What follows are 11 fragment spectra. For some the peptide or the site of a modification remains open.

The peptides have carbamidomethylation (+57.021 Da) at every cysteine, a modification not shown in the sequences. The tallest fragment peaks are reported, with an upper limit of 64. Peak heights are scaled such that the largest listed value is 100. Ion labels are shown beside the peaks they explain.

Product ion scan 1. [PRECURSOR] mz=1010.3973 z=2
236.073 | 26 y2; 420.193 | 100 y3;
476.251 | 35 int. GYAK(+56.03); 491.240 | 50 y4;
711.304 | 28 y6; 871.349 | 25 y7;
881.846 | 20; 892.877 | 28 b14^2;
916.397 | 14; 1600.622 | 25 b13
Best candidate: EEGCWKCQACGYAK(+56.03)CG
How sure: 0.40

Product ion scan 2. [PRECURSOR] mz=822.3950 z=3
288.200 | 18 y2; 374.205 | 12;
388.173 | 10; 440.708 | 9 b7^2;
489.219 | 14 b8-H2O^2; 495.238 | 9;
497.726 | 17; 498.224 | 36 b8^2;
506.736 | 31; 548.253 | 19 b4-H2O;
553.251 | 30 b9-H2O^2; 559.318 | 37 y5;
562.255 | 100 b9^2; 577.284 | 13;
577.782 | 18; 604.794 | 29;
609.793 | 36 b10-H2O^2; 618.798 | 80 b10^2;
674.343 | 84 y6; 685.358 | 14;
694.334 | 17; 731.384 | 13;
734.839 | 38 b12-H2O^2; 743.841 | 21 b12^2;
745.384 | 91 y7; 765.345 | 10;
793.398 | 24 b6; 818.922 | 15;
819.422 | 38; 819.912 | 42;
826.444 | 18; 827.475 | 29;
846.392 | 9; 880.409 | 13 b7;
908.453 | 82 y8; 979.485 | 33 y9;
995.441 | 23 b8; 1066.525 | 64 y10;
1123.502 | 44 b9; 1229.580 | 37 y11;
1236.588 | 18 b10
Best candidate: EDHK(+56.03)QVSDQLYSAYAN(+0.98)GVDIR
How sure: 0.40

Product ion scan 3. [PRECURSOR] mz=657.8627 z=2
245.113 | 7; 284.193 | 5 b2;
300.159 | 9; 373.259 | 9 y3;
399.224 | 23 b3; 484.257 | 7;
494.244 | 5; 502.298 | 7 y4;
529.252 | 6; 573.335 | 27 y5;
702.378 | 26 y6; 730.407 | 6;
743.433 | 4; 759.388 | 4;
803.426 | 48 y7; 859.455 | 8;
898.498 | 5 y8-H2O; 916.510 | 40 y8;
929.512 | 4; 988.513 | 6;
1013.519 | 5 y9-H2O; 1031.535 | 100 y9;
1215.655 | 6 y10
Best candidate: VK(+56.03)DLTEAEVVR
How sure: 0.90

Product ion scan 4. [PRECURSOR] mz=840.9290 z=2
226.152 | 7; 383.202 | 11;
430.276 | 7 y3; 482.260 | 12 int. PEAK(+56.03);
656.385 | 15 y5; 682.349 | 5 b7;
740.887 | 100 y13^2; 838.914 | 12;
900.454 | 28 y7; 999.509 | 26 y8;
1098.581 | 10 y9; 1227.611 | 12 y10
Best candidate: EAPGVEVVDEPEAK(+56.03)R
How sure: 0.85

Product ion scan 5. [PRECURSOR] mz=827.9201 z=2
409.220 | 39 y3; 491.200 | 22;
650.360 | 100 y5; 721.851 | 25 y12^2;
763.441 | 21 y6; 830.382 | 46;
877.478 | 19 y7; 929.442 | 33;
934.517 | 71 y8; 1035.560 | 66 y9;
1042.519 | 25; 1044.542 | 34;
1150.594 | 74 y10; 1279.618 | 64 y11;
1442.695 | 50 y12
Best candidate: VLYEDTGNIGK(+56.03)AYR
How sure: 0.90

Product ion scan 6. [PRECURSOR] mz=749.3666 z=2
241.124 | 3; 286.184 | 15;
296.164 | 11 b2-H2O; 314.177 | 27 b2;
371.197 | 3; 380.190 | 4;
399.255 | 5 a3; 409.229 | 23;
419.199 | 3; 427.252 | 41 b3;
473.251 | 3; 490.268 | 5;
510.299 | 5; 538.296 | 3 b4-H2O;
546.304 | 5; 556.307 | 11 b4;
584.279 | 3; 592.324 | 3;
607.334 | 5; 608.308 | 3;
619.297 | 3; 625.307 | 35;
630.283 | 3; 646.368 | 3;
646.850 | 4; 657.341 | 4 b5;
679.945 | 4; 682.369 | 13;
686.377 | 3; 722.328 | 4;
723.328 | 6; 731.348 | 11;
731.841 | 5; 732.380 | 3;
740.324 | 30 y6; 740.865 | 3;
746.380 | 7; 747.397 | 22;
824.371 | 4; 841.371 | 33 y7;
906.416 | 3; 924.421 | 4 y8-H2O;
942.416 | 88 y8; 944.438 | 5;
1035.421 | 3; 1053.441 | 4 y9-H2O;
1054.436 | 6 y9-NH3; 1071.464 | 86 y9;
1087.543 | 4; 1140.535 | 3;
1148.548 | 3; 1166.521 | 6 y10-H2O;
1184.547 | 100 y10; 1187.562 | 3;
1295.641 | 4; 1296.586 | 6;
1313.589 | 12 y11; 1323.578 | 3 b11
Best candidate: K(+56.03)ELETTDSEYAR
How sure: 0.85

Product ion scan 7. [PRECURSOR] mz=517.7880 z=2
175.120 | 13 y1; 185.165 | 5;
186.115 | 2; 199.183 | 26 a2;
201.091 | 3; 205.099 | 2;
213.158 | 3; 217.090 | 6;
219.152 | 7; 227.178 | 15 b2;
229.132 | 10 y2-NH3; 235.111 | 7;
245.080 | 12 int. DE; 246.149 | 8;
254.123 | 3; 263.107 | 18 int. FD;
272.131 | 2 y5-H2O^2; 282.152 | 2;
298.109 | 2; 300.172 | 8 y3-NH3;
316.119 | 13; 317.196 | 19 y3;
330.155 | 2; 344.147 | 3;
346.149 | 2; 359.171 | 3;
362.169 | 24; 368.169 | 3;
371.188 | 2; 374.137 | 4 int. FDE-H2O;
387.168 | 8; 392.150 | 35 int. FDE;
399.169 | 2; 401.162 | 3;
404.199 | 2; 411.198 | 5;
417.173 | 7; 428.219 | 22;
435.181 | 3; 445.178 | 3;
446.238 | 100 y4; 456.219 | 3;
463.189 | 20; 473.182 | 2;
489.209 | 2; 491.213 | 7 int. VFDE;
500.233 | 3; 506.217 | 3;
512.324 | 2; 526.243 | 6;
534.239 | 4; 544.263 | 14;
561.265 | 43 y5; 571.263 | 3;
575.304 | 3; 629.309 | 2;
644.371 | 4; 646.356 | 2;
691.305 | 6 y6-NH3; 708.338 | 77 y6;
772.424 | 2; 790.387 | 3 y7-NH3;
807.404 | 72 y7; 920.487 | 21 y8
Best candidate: ILVFDEAAR selected as M+1
How sure: 0.99

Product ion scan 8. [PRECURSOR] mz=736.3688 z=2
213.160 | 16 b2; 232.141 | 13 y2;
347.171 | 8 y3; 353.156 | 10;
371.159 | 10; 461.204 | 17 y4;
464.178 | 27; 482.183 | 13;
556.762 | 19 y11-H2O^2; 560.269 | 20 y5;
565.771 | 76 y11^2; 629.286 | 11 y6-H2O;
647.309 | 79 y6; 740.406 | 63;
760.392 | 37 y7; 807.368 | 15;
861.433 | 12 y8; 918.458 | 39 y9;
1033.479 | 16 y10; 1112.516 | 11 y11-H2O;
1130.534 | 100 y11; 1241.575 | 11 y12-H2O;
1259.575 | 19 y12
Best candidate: IVEPDGTISVNN(+0.98)GR
How sure: 0.95

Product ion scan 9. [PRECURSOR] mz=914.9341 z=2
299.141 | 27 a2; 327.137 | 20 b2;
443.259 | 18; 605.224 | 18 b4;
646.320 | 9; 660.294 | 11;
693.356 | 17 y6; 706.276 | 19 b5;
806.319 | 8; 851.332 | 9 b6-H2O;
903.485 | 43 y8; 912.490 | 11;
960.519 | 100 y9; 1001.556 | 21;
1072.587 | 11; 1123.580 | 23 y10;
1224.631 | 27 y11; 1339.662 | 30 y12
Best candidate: YYYDTYGPINTYAPK
How sure: 0.99

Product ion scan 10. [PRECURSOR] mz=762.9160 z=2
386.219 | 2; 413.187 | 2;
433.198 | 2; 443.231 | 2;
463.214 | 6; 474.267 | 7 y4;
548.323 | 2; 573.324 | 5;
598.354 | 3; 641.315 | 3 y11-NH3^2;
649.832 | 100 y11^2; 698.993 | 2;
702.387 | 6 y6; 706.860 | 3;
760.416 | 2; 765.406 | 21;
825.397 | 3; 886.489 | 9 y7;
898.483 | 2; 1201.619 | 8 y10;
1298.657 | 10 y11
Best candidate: LLPGEEK(+56.03)EVAEVR
How sure: 0.40

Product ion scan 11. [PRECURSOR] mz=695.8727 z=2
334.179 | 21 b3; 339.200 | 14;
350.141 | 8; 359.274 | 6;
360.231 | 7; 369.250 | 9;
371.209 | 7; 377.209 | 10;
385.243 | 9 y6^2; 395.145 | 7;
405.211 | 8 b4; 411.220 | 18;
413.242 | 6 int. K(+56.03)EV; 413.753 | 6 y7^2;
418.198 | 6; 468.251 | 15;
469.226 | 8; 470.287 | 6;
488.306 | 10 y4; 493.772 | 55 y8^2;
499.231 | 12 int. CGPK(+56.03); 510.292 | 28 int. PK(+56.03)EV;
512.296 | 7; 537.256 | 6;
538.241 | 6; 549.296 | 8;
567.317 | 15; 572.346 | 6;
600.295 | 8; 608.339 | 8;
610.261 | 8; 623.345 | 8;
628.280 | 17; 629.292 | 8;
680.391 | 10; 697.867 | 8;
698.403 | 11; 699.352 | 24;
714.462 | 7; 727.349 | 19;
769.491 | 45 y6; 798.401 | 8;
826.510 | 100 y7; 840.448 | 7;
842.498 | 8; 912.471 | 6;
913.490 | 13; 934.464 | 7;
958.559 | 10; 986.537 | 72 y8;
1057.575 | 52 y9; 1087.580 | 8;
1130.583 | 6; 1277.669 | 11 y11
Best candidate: IGYACGPK(+56.03)EVIK
How sure: 0.90

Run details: The enzyme used for digestion was trypsin.